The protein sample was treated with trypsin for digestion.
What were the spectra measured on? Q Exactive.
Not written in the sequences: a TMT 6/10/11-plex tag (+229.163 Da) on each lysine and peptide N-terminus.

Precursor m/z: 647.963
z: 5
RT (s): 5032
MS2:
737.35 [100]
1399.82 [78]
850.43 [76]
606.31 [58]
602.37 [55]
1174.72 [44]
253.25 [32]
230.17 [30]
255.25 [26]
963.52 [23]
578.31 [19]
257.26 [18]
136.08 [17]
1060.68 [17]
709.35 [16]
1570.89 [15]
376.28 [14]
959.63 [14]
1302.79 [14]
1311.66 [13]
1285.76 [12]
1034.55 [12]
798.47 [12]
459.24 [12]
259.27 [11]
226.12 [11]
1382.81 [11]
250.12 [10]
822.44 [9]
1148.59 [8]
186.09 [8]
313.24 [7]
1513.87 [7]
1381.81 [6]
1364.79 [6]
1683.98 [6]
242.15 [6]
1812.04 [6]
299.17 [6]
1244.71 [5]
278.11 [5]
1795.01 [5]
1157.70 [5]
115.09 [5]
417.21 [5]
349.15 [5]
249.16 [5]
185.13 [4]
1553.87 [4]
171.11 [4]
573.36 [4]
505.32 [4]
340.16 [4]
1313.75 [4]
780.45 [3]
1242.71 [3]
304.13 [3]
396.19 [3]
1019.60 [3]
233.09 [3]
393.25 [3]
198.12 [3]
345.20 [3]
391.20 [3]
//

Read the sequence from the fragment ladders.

Converting the precursor at m/z 647.963 (5+) to neutral mass gives 3234.779 Da.

y series, read from the C-terminus, beginning at water plus a proton (19.018):
y1 376.28: +357.26 = K(+229.16)
y2 505.32: +129.04 = E
y3 602.37: +97.05 = P
y4 959.63: +357.26 = K(+229.16)
y5 1060.68: +101.05 = T
y6 1174.72: +114.04 = N
y7 1302.79: +128.07 = Q
y8 1399.82: +97.03 = P
y9 1513.87: +114.05 = N
y10 1570.89: +57.02 = G
y11 1683.98: +113.09 = L/I
y? 1812.04: +128.06 = maybe Q, or A + G; order not shown
The gap from the last y ion to the whole peptide (MH+) is 1423.75, which corresponds to a stretch that the mass alone does not identify

We read the b series from the N-terminus, starting from a proton (1.007):
b1 345.20: +344.19 = D with the terminal +229.16
b? 459.24: +114.04 = a gap consistent with N, or G + G
b? 606.31: +147.07 = F
b? 737.35: +131.04 = M
b? 850.43: +113.08 = L/I
b? 963.52: +113.09 = L/I
b? 1034.55: +71.03 = A
b? 1148.59: +114.04 = N
b? 1311.66: +163.07 = Y

Given the precursor mass, the b ion at 1311.66 and the y ion at 1812.04 break bonds that are 113.09 apart: L/I

These singly charged ions give only part of the sequence: D<gap 114.04>FMLLANYL<gap 128.06>LGNPQNTKPEK. Read L as L or I.

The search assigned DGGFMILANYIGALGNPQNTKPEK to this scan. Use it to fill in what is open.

GG weighs 114.043, for the gap of 114.04.
GA weighs 128.059, for the gap of 128.06.
Calculated mass 3234.768 Da; observed 3234.779 Da.

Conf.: high, 99%
Annotated peaks:
136.08: imm. Y
171.11: int IG
185.13: int LA
186.09: int AN
198.12: int PQ-CO
226.12: int PQ
230.17: intact tag
242.15: int IGA
250.12: int NY-CO
278.11: int NY
299.17: int LAN
340.16: int NPQ
345.20: b1
349.15: int ANY
376.28: y1
391.20: int NYI
459.24: b3
505.32: y2
573.36: int NTK
578.31: a4
602.37: y3
606.31: b4
709.35: a5
737.35: b5
798.47: int PQNTK
822.44: a6
850.43: b6
959.63: y4
963.52: b7
1034.55: b8
1060.68: y5
1148.59: b9
1157.70: y6-NH3
1174.72: y6
1285.76: y7-NH3
1302.79: y7
1311.66: b10
1381.81: y8-H2O
1382.81: y8-NH3
1399.82: y8
1513.87: y9
1553.87: y10-NH3
1570.89: y10
1683.98: y11
1795.01: y13-NH3
1812.04: y13